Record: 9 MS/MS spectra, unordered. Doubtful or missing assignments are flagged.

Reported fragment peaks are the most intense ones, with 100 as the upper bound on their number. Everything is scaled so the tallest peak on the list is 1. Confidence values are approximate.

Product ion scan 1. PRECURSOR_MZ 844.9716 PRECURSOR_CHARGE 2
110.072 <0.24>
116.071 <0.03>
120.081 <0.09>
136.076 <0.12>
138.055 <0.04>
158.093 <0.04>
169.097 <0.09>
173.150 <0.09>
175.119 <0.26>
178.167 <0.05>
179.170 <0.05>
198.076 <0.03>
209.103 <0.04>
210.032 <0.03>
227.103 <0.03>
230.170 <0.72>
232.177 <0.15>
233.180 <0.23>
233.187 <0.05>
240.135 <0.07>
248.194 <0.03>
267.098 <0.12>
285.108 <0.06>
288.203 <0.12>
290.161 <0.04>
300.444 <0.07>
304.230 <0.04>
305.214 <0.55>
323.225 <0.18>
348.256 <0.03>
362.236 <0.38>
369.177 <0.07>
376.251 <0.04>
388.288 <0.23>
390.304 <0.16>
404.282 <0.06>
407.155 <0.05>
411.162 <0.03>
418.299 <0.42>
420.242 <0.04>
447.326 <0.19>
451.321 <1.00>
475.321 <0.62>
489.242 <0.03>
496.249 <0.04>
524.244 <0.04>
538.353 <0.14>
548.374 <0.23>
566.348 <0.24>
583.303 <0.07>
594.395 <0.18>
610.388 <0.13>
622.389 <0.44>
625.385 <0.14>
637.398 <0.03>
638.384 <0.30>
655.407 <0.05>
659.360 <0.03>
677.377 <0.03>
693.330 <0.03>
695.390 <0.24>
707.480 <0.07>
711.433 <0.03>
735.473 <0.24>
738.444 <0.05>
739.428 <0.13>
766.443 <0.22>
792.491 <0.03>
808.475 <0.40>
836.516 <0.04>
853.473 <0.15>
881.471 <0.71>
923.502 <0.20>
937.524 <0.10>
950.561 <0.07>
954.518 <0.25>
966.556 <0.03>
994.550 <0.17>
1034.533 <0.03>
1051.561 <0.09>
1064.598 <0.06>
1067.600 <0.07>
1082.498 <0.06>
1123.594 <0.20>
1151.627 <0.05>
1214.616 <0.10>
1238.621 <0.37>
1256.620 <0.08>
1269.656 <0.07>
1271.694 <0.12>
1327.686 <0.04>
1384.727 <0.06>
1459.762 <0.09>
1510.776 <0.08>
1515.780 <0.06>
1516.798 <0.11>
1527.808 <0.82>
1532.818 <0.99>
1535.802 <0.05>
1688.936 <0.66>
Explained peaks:
- 451.321: y1 +K(tmtpro)
- 566.348: y2 +D
- 695.390: y3 +E
- 808.475: y4 +L
- 923.502: y5 +D
- 1051.561: y6 +Q
- 1214.616: y7 +Y
- 362.236: b1 +(tmtpro)-G
- 475.321: b2 +L
- 638.384: b3 +Y
- 766.443: b4 +Q
- 881.471: b5 +D
- 994.550: b6 +L
- 1123.594: b7 +E
- 1238.621: b8 +D
- 677.377: y3-H2O
- 1034.533: y6-NH3
- 447.326: a2
- 610.388: a3
- 738.444: a4
- 853.473: a5
- 966.556: a6
- 1688.936: prec
- 407.155: int. YQD
- 136.076: imm(Y)
- 305.214: cleaved tag
Best candidate: (tmtpro)-GLYQDLEDK(tmtpro)
P(correct): 0.99

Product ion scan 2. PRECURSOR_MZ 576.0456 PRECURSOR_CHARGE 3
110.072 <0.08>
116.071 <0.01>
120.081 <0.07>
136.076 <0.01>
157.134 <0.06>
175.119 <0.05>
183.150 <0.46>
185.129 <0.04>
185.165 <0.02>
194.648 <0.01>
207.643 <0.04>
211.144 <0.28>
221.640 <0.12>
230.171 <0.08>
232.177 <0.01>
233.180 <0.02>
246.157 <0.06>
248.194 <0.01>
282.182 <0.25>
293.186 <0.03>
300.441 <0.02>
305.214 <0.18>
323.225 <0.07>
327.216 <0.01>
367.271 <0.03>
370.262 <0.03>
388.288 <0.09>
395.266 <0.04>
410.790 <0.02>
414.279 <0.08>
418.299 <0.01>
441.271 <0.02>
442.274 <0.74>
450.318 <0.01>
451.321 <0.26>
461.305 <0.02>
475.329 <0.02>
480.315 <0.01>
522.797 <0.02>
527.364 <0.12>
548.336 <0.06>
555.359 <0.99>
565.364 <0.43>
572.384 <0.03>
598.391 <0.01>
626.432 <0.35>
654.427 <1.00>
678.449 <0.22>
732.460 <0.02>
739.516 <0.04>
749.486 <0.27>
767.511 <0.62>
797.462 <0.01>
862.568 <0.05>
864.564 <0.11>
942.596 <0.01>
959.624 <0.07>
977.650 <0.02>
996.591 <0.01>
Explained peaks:
- 451.321: y1 +K(tmtpro)
- 565.364: y2 +N
- 678.449: y3 +L
- 749.486: y4 +A
- 862.568: y5 +I
- 959.624: y6 +P
- 480.315: y6²⁺
- 442.274: b1 +(tmtpro)-H
- 221.640: b1²⁺
- 555.359: b2 +L
- 654.427: b3 +V
- 767.511: b4 +L
- 864.564: b5 +P
- 977.650: b6 +I
- 548.336: y2-NH3
- 732.460: y4-NH3
- 942.596: y6-NH3
- 572.384: b8-H2O²⁺
- 414.279: a1
- 527.364: a2
- 626.432: a3
- 739.516: a4
- 157.134: int. IA-CO
- 183.150: int. LP-CO
- 185.129: int. IA
- 211.144: int. LP
- 282.182: int. PIA
- 395.266: int. LPIA
- 110.072: imm(H)
- 305.214: cleaved tag
Best candidate: (tmtpro)-HLVLPIALNK(tmtpro)
P(correct): 0.99

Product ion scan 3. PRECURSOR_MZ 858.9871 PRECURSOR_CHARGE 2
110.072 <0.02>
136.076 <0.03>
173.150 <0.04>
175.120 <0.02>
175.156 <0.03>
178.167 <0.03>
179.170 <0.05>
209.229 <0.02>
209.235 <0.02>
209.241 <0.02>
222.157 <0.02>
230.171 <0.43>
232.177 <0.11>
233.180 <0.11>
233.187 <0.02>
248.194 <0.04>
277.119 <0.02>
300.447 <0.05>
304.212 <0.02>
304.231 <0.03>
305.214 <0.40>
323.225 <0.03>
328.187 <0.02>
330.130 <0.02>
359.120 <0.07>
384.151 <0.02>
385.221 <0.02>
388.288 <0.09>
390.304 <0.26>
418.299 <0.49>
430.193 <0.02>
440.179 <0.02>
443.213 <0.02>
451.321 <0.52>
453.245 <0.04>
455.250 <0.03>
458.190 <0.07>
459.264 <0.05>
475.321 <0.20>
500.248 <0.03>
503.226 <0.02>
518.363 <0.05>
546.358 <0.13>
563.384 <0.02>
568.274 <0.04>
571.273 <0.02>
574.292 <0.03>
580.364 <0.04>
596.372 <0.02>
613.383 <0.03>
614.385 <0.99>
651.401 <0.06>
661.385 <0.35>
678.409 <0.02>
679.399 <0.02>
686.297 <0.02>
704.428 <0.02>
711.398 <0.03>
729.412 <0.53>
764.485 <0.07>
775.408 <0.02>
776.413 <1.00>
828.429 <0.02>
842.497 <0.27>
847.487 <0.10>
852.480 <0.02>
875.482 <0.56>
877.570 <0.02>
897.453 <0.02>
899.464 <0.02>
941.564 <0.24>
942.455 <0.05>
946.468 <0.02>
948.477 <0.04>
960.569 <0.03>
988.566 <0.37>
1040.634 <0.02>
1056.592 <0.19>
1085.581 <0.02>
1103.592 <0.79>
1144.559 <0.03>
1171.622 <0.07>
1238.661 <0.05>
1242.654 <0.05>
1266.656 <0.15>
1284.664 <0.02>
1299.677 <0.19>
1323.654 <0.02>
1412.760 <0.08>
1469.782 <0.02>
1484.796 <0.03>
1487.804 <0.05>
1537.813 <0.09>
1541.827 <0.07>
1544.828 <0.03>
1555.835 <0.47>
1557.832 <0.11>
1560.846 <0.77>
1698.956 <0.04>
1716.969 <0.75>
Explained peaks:
- 451.321: y1 +K(tmtpro)
- 614.385: y2 +Y
- 729.412: y3 +D
- 842.497: y4 +I
- 941.564: y5 +V
- 1056.592: y6 +D
- 1171.622: y7 +D
- 1242.654: y8 +A
- 1299.677: y9 +G
- 418.299: b1 +(tmtpro)-L
- 475.321: b2 +G
- 546.358: b3 +A
- 661.385: b4 +D
- 776.413: b5 +D
- 875.482: b6 +V
- 988.566: b7 +I
- 1103.592: b8 +D
- 1266.656: b9 +Y
- 596.372: y2-H2O
- 711.398: y3-H2O
- 1085.581: b8-H2O
- 390.304: a1
- 518.363: a3
- 847.487: a6
- 960.569: a7
- 1238.661: a9
- 1716.969: prec
- 328.187: int. DVI
- 330.130: int. DDV
- 359.120: int. GADD
- 443.213: int. DDVI
- 136.076: imm(Y)
- 305.214: cleaved tag
Best candidate: (tmtpro)-LGADDVIDYK(tmtpro)
P(correct): 0.99

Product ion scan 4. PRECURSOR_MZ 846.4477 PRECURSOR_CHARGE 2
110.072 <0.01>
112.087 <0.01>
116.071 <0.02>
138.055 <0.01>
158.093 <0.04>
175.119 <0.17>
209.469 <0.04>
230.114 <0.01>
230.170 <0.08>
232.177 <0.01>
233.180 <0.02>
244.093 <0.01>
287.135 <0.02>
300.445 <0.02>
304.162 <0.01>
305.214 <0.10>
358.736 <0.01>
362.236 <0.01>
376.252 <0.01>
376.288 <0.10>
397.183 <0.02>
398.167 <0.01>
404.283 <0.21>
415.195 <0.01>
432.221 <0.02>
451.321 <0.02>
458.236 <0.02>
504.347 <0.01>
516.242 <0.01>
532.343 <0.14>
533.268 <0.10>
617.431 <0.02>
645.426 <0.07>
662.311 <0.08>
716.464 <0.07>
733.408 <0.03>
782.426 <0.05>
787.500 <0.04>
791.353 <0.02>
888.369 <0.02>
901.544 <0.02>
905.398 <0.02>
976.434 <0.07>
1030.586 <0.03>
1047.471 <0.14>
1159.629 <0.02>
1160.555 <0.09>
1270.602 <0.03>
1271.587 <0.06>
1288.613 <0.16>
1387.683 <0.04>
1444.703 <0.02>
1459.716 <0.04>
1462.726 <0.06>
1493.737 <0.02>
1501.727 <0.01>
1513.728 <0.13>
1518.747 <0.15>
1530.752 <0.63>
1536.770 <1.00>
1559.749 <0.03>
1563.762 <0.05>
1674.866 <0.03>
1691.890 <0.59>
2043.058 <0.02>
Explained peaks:
- 175.119: y1 +R
- 304.162: y2 +E
- 432.221: y3 +Q
- 533.268: y4 +T
- 662.311: y5 +E
- 791.353: y6 +E
- 905.398: y7 +N
- 976.434: y8 +A
- 1047.471: y9 +A
- 1160.555: y10 +I
- 1288.613: y11 +Q
- 404.283: b1 +(tmtpro)-V
- 532.343: b2 +Q
- 645.426: b3 +I
- 716.464: b4 +A
- 787.500: b5 +A
- 901.544: b6 +N
- 1030.586: b7 +E
- 1159.629: b8 +E
- 158.093: y1-NH3
- 287.135: y2-NH3
- 415.195: y3-NH3
- 516.242: y4-NH3
- 888.369: y7-NH3
- 1270.602: y11-H2O
- 1271.587: y11-NH3
- 376.288: a1
- 504.347: a2
- 617.431: a3
- 1691.890: prec
- 112.087: imm(R-NH3)
- 305.214: cleaved tag
Best candidate: (tmtpro)-VQIAANEETQER
P(correct): 0.99

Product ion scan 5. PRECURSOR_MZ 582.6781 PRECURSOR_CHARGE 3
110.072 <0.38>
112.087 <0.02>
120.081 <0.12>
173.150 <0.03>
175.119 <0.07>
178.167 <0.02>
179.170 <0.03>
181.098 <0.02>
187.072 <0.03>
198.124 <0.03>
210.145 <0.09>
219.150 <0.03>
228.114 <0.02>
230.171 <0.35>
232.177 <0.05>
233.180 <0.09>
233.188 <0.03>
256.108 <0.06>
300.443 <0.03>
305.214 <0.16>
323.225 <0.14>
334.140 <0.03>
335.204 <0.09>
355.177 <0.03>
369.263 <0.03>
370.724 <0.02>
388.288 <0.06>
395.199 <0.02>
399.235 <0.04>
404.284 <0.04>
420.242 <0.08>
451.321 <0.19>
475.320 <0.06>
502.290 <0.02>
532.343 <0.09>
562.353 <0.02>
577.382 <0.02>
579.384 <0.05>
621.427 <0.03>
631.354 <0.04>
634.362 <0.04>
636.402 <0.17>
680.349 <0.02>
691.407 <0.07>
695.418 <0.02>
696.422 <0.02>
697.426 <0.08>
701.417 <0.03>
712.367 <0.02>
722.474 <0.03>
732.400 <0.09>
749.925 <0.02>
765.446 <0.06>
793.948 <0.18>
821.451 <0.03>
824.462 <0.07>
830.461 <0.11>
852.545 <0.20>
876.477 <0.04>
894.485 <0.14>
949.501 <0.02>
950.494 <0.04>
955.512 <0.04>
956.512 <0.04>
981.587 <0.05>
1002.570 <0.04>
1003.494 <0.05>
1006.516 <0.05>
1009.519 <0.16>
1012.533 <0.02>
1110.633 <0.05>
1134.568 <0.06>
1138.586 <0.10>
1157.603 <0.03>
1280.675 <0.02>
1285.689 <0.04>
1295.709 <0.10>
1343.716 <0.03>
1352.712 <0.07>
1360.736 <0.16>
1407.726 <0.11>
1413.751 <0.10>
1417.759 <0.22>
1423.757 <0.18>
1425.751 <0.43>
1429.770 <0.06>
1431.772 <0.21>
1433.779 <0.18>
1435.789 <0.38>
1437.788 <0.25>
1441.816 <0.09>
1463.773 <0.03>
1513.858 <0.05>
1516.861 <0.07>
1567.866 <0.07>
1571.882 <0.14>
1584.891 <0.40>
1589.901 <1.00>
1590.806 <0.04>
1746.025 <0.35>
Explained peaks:
- 451.321: y1 +K(tmtpro)
- 579.384: y2 +Q
- 636.402: y3 +G
- 765.446: y4 +E
- 894.485: y5 +E
- 1009.519: y6 +D
- 369.263: b1²⁺ +(tmtpro)-K(tmtpro)
- 852.545: b2 +D
- 981.587: b3 +E
- 1110.633: b4 +E
- 1295.709: b6 +GQ
- 562.353: y2-NH3
- 876.477: y5-H2O
- 1746.025: prec
- 305.214: cleaved tag
Best candidate: (tmtpro)-K(tmtpro)DEEGQK(tmtpro)
P(correct): 0.90

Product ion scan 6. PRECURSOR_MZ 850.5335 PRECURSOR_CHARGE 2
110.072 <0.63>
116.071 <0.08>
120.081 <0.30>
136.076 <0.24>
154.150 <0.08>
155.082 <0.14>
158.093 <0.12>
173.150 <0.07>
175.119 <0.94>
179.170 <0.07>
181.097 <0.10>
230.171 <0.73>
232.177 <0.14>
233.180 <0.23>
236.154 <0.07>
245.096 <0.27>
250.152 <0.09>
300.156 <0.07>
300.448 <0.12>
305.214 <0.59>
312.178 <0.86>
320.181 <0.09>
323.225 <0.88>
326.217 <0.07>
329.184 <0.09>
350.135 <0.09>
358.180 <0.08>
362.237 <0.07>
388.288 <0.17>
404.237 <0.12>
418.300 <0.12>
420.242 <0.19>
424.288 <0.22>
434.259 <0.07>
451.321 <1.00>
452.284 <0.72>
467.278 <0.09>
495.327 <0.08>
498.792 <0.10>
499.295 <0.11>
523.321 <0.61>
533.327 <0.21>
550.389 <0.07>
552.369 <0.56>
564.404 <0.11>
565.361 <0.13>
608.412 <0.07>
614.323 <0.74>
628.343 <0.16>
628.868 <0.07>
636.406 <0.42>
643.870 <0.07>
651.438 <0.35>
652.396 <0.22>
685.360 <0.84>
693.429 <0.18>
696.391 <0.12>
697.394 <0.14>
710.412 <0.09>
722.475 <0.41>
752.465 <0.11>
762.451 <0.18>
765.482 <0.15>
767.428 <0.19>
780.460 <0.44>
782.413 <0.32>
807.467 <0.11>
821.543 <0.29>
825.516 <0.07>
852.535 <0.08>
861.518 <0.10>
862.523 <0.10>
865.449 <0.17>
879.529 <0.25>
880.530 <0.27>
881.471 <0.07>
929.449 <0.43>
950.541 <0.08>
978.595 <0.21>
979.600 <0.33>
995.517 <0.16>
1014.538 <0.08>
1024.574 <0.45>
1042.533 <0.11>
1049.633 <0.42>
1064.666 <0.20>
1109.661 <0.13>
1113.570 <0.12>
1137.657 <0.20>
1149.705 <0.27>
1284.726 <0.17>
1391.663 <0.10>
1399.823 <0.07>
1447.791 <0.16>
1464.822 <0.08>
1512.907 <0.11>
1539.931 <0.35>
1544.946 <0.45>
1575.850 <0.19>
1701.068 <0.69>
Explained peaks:
- 451.321: y1 +K(tmtpro)
- 552.369: y2 +T
- 651.438: y3 +V
- 722.475: y4 +A
- 821.543: y5 +V
- 1064.666: y8 +GSV
- 452.284: b1 +(tmtpro)-F
- 523.321: b2 +A
- 636.406: b3 +L
- 693.429: b4 +G
- 780.460: b5 +S
- 879.529: b6 +V
- 978.595: b7 +V
- 1049.633: b8 +A
- 762.451: b5-H2O
- 861.518: b6-H2O
- 424.288: a1
- 495.327: a2
- 608.412: a3
- 752.465: a5
- 329.184: int. ALGS
- 120.081: imm(F)
- 305.214: cleaved tag
- 862.523: b6-H2O 13C
- 880.530: b6 13C
Best candidate: (tmtpro)-FALGSVVAVTK(tmtpro)
P(correct): 0.99

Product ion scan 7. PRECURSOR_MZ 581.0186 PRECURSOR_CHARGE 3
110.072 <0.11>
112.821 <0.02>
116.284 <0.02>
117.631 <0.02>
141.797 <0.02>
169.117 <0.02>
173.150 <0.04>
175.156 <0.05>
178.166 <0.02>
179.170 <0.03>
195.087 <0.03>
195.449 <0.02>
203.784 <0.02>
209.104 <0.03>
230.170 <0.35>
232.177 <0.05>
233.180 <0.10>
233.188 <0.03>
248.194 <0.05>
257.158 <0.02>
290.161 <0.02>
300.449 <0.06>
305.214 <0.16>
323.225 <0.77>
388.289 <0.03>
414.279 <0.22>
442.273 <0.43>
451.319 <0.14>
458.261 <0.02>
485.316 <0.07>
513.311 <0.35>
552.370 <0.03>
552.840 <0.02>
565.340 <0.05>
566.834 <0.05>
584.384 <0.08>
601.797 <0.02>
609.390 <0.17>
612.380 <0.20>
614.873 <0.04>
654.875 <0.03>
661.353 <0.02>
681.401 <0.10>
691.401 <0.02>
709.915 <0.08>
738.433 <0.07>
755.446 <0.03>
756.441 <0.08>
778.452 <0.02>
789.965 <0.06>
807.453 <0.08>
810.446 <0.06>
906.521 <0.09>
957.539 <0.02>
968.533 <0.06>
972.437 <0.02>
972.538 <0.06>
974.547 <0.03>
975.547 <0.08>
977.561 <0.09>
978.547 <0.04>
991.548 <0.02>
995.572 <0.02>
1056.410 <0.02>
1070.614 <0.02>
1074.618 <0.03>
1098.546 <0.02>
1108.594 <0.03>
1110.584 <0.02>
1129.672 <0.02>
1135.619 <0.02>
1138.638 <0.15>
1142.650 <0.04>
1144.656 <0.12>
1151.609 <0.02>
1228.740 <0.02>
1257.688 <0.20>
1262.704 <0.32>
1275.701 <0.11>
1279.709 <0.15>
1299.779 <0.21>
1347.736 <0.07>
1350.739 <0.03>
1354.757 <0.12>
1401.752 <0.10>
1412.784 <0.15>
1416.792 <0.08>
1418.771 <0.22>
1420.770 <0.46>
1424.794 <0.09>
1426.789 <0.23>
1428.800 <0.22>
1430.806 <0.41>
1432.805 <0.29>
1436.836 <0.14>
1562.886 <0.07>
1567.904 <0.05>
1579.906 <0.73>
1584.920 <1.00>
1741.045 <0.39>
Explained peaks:
- 451.319: y1 +K(tmtpro)
- 1228.740: y8
- 614.873: y8²⁺
- 1299.779: y9 +A
- 442.273: b1 +(tmtpro)-H
- 513.311: b2 +A
- 257.158: b2²⁺
- 414.279: a1
- 485.316: a2
- 1741.045: prec
- 110.072: imm(H)
- 305.214: cleaved tag
Best candidate: (tmtpro)-HAGSLINHRK(tmtpro)
P(correct): 0.45

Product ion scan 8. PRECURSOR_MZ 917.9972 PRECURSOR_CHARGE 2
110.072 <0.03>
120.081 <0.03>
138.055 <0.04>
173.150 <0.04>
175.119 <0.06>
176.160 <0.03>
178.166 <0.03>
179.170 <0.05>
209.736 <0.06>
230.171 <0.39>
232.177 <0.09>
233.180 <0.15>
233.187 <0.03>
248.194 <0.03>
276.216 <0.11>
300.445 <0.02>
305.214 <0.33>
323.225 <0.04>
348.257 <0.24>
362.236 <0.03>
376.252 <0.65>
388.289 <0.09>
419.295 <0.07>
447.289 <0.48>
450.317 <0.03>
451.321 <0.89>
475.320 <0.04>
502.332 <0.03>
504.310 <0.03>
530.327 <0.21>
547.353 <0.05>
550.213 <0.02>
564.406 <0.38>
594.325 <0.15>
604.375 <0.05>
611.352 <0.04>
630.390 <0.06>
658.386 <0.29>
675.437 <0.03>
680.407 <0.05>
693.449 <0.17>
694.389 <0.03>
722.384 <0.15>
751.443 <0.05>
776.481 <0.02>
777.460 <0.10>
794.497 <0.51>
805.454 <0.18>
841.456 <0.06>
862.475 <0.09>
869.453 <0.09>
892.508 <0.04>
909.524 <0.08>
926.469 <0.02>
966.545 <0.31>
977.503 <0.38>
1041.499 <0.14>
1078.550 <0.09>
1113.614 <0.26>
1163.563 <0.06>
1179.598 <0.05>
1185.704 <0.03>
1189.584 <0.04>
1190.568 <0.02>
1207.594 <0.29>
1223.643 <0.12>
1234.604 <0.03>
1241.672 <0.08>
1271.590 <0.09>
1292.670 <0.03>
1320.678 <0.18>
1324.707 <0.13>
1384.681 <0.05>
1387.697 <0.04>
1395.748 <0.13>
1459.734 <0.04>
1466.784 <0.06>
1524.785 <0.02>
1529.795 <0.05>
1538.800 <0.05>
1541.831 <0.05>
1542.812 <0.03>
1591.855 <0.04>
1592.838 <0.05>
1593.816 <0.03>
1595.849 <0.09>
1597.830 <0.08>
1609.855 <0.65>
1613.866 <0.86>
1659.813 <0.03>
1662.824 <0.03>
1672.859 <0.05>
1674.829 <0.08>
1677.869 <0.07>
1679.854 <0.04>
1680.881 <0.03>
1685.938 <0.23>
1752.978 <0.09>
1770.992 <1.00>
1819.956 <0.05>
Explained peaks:
- 451.321: y1 +K(tmtpro)
- 564.406: y2 +I
- 693.449: y3 +E
- 794.497: y4 +T
- 909.524: y5 +D
- 966.545: y6 +G
- 1113.614: y7 +F
- 1241.672: y8 +Q
- 1459.734: y10 +AM(ox)
- 376.252: b1 +(tmtpro)-A
- 447.289: b2 +A
- 594.325: b3 +M(ox)
- 722.384: b4 +Q
- 869.453: b5 +F
- 926.469: b6 +G
- 1041.499: b7 +D
- 1271.590: b9 +TE
- 1384.681: b10 +I
- 675.437: y3-H2O
- 776.481: y4-H2O
- 1324.707: y9-CH4SO
- 1395.748: y10-CH4SO
- 530.327: b3-CH4SO
- 658.386: b4-CH4SO
- 805.454: b5-CH4SO
- 862.475: b6-CH4SO
- 977.503: b7-CH4SO
- 1078.550: b8-CH4SO
- 1207.594: b9-CH4SO
- 1320.678: b10-CH4SO
- 348.257: a1
- 419.295: a2
- 694.389: a4
- 841.456: a5
- 120.081: imm(F)
- 305.214: cleaved tag
Best candidate: (tmtpro)-AAM(ox)QFGDTEIK(tmtpro)
P(correct): 0.99

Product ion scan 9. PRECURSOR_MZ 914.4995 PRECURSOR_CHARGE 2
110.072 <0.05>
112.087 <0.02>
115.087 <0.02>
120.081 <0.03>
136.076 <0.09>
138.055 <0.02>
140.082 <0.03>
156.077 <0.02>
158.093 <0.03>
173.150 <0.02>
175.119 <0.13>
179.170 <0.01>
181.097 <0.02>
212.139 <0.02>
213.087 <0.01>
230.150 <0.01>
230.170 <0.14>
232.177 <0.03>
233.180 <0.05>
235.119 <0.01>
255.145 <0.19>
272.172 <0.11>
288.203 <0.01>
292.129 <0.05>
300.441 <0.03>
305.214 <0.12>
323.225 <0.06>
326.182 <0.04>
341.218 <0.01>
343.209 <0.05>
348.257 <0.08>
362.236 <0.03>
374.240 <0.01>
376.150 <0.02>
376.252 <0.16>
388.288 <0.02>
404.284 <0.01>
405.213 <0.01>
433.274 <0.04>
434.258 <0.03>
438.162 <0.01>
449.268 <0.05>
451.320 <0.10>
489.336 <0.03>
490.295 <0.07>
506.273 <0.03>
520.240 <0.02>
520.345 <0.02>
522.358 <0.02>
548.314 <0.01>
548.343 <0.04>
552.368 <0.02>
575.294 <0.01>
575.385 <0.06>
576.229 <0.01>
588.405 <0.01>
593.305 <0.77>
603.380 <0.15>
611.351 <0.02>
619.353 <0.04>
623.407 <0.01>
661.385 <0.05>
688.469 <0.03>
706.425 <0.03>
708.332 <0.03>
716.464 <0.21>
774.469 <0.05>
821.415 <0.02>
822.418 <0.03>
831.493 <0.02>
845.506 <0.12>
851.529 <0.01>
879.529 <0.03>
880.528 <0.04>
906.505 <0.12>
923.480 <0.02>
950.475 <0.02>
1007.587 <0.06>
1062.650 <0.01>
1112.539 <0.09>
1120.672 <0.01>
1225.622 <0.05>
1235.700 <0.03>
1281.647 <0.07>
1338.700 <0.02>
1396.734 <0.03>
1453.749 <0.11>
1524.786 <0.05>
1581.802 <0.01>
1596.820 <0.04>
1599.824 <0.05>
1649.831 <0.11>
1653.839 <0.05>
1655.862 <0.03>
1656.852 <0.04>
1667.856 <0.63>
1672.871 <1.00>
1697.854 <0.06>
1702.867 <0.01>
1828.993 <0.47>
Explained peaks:
- 175.119: y1 +R
- 272.172: y2 +P
- 343.209: y3 +A
- 506.273: y4 +Y
- 593.305: y5 +S
- 708.332: y6 +D
- 821.415: y7 +L
- 1112.539: y9 +YQ
- 1225.622: y10 +I
- 1338.700: y11 +L
- 376.252: b1 +(tmtpro)-A
- 433.274: b2 +G
- 490.295: b3 +G
- 603.380: b4 +L
- 716.464: b5 +I
- 879.529: b6 +Y
- 1007.587: b7 +Q
- 1120.672: b8 +L
- 1235.700: b9 +D
- 158.093: y1-NH3
- 255.145: y2-NH3
- 326.182: y3-NH3
- 575.294: y5-H2O
- 348.257: a1
- 575.385: a4
- 688.469: a5
- 851.529: a6
- 341.218: int. GGLI
- 405.213: int. IYQ
- 520.240: int. YQLD
- 112.087: imm(R-NH3)
- 136.076: imm(Y)
- 305.214: cleaved tag
Best candidate: (tmtpro)-AGGLIYQLDSYAPR
P(correct): 0.99

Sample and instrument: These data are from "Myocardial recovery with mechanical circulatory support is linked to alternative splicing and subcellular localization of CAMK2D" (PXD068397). The biological source of the sample is Homo sapiens. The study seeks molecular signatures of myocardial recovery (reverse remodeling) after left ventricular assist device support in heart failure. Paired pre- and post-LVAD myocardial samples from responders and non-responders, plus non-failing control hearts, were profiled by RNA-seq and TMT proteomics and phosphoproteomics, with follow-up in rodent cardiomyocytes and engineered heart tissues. Protease: trypsin. The instrument used was Q Exactive HF-X. Fragment peaks have been charge-reduced to 1+ wherever their charge could be determined.